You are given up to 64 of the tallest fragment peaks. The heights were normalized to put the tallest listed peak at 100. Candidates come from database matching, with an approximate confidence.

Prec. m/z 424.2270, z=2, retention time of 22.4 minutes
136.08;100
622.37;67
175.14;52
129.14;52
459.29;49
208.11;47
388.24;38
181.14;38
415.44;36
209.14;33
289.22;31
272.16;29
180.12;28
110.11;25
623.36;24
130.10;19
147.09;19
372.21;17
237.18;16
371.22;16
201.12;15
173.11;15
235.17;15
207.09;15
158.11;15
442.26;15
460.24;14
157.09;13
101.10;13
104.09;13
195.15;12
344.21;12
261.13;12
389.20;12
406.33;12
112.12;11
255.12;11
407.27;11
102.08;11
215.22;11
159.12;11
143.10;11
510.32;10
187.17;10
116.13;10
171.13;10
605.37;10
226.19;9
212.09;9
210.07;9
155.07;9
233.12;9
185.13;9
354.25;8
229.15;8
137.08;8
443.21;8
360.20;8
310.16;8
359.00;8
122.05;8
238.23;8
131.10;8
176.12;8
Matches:
#1 QPYAVNR - 0.99
Modified residues: none
Monoisotopic mass: 846.4348 Da
Mass error: +5.5 ppm
Matched intensity: 49%
Bonds covered: 6 of 6
Source protein: Large ribosomal subunit protein uL4 (RPL4, P49669)
Location: 49-55
Species: Trypanosoma brucei
Observed mass: 846.439 Da
Order not fixed by the main ion series: none
Fragment annotation: a1 at 101.10, Imm-Y at 136.08, y1-H2O at 157.09, y1-NH3 at 158.11, y1 at 175.14, b2-H2O at 208.11, b2 at 226.19, y2-NH3 at 272.16, y2 at 289.22, y6(2+) at 360.20, b3-H2O or y3-NH3 at 371.22, b3-NH3 at 372.21, y3 at 388.24, b3 at 389.20, parent-H2O(2+) at 415.44, b4-H2O or y4-NH3 at 442.26, y4 at 459.29, y5 at 622.37, y5 iso1 at 623.36

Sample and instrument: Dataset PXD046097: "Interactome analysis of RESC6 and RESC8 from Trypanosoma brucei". The analysed material came from Trypanosoma brucei. Conditions of this sample: strain: procyclic form 29-13; material: mitochondrial extract; extract: streptavidin pulldown of biotinylated proteins; genotype: RESC8-TurboID, RESC14 RNAi. Protein digestion was performed with trypsin. MS2 spectra: HCD, acquired on Orbitrap Fusion Lumos. MS2 resolution: low (0.5 m/z tolerance).